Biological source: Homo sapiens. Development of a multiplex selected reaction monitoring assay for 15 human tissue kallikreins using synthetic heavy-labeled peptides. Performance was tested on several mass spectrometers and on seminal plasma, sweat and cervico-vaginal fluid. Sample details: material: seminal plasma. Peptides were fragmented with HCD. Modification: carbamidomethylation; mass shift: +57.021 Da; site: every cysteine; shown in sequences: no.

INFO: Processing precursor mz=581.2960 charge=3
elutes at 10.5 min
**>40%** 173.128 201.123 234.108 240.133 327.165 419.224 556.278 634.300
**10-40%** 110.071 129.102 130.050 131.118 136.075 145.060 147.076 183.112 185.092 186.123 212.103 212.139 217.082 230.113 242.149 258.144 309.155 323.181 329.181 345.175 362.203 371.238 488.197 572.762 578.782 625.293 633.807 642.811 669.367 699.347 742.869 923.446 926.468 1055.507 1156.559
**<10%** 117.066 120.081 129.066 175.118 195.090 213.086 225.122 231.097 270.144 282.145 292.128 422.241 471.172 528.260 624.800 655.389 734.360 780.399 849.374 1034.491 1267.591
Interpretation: GSISIQTEEQIHGKSQ - 0.99
Mods: none | Elemental formula: C72H120N22O28 | Calculated mass: 1740.8642 Da | Precursor error: +1.1 ppm | Matched intensity: 79% | Cleavages seen: 13 of 15 | Protein: Semenogelin-2 (SEMG2, Q02383) | Location: 372-387 | Taxon: Homo sapiens | Order taken from the database: G1-S2, E9-Q10
Fragment ions: 173.13 (internal-SI-CO) | 556.28 (y5) | 634.30 (y11-NH3++) | 419.22 (y4) | 201.12 (internal-SI) | 327.17 (b4-H2O) | 240.13 (b3-H2O) | 234.11 (y2) | 633.81 (y11-H2O++) | 578.78 (y10++) | 110.07 (imm(H)) | 1156.56 (y10) | 147.08 (y1) | 345.18 (b4) | 242.15 (internal-IQ) | 669.37 (y6) | 323.18 (internal-HGK) | 258.14 (b3) | 642.81 (y11++) | 926.47 (y8) | 145.06 (b2) | 1055.51 (y9) | 742.87 (y13++) | 130.05 (y1-NH3) | 362.20 (y3) | 329.18 (internal-SIQ) | 186.12 (internal-GK) | 183.11 (internal-SI-H2O) | 699.35 (y12++) | 212.10 (internal-QT-H2O) | 488.20 (internal-QTEE) | 230.11 (internal-QT) | 217.08 (y2-NH3) | 1267.59 (y11-NH3) | 231.10 (internal-TE) | 117.07 (a2) | 213.09 (internal-TE-H2O) | 129.07 (y1-H2O) | 780.40 (y7-NH3) | 528.26 (y9++) | 734.36 (y13-NH3++)